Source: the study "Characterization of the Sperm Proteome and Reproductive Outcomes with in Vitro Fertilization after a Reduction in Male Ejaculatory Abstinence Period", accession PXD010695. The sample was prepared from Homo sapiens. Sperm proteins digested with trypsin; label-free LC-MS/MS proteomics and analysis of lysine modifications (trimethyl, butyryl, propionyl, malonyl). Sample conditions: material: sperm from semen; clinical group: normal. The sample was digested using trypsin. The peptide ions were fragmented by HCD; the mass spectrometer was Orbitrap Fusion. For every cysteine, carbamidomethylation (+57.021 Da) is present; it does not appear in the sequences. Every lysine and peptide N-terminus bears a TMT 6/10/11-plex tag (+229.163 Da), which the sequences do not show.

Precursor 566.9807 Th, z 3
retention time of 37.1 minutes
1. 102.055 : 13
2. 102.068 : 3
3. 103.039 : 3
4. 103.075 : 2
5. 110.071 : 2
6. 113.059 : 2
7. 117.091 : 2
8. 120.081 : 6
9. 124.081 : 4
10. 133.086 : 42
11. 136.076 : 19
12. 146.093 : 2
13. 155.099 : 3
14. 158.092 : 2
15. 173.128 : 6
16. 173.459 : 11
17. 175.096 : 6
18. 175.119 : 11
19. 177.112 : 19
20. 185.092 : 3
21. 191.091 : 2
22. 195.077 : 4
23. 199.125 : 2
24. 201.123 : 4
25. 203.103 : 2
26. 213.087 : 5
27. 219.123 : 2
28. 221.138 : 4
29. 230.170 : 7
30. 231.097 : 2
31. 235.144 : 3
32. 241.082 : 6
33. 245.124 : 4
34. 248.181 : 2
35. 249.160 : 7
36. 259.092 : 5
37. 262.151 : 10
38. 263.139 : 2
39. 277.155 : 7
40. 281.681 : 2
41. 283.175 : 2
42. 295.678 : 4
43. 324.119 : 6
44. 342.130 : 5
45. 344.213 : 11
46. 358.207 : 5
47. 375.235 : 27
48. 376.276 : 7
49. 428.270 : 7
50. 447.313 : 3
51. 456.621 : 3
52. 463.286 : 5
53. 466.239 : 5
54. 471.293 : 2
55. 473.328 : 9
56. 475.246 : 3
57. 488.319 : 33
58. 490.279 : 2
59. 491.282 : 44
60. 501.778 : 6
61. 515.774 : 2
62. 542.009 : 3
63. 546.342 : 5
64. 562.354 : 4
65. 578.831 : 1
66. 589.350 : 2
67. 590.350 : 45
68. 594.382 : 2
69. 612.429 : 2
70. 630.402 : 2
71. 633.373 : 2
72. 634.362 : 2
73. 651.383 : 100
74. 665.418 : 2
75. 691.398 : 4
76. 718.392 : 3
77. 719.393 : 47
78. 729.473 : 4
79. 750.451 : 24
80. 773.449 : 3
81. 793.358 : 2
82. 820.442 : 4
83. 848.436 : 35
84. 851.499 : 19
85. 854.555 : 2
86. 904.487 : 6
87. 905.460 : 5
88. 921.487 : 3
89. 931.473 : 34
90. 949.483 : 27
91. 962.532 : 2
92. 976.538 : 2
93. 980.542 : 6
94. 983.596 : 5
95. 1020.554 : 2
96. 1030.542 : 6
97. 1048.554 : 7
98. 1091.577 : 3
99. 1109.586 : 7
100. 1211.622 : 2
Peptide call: NFVEETVYLLSR - 0.99
Modified residues: only the fixed ones
Theoretical neutral mass: 1697.9191 Da
Precursor error: +0.7 ppm
Matched intensity: 73%
Bond coverage: 11 of 11
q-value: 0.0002
Source protein: Vacuolar protein sorting-associated protein 41 homolog (VPS41, P49754)
Protein positions: 651-662
Precursor neutral mass: 1697.920 Da
Order not fixed by the main ion series: none
Assignments:
102.06,E immonium
120.08,F immonium
136.08,Y immonium
158.09,y1-17
173.13,int(TV-28)
175.12,y1
201.12,int(TV)
203.10,int(ET-28)
213.09,int(ET-18)
230.17,intact tag
231.10,int(ET)
235.14,int(VY-28)
241.08,int(EE-18)
245.12,y2-17
249.16,int(YL-28)
259.09,int(EE)
262.15,y2
263.14,int(VY)
277.16,int(YL)
344.21,b1
358.21,y3-17
375.24,y3
463.29,a2
471.29,y4-17
488.32,y4
491.28,b2
562.35,a3
590.35,b3
633.37,y5-18
634.36,y5-17
651.38,y5
691.40,a4
719.39,b4
750.45,y6
820.44,a5
848.44,b5
851.50,y7
921.49,a6
931.47,b6-18
949.48,b6
962.53,y8-18
980.54,y8
1020.55,a7
1030.54,b7-18
1048.55,b7
1091.58,y9-18
1109.59,y9
1211.62,b8